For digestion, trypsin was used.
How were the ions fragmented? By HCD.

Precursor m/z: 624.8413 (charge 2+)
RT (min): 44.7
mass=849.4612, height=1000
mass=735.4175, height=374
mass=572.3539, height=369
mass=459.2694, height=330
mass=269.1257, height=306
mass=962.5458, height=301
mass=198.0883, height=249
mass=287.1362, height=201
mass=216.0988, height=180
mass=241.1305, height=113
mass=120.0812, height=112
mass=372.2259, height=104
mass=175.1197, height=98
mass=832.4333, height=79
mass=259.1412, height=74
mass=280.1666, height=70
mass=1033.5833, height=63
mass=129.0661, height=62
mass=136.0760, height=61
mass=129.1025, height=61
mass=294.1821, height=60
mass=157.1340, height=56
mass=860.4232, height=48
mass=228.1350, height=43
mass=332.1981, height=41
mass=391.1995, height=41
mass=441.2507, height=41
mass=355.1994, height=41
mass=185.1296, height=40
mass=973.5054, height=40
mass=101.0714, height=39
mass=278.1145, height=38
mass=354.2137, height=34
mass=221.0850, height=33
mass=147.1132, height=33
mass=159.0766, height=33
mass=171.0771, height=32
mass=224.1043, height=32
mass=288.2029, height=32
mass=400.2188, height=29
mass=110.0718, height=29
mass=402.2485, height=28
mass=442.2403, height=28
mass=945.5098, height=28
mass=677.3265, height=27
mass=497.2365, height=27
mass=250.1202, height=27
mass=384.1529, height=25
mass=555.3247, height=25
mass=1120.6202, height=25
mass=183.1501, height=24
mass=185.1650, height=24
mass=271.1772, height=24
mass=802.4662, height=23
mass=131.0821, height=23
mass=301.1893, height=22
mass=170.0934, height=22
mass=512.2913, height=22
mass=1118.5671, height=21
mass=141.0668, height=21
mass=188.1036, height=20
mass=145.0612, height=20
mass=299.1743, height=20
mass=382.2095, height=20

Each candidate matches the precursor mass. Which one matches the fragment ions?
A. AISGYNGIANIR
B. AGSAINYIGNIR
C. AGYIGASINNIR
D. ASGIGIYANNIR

AGSAINYIGNIR, option B. In terms of matched b and y ions, the counts are 4 for A, 15 for B, 5 for C and 6 for D.

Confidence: near certain, 99%
Assignments: y1 (175.1197); y2 (288.2029); y3 (402.2485); y4 (459.2694); y5 (572.3539); y6 (735.4175); y7 (849.4612); y8 (962.5458); y9 (1033.5833); y10 (1120.6202); b2 (129.0661); b3 (216.0988); b4 (287.1362); b5 (400.2188); b7 (677.3265); y2-NH3 (271.1772); y4-NH3 (442.2403); y5-NH3 (555.3247); y7-NH3 (832.4333); b3-H2O (198.0883); b4-H2O (269.1257); b5-H2O (382.2095); b6-NH3 (497.2365); a2 (101.0714); a3 (188.1036); a4 (259.1412); a5 (372.2259); internal-SA-CO (131.0821); internal-SA-H2O (141.0668); internal-GS (145.0612); internal-AI-CO (157.1340); internal-SA (159.0766); internal-AI (185.1296); internal-IN (228.1350); internal-NY-CO (250.1202); internal-NY (278.1145); internal-AIN (299.1743); internal-INY (391.1995); imm. Y (136.0760)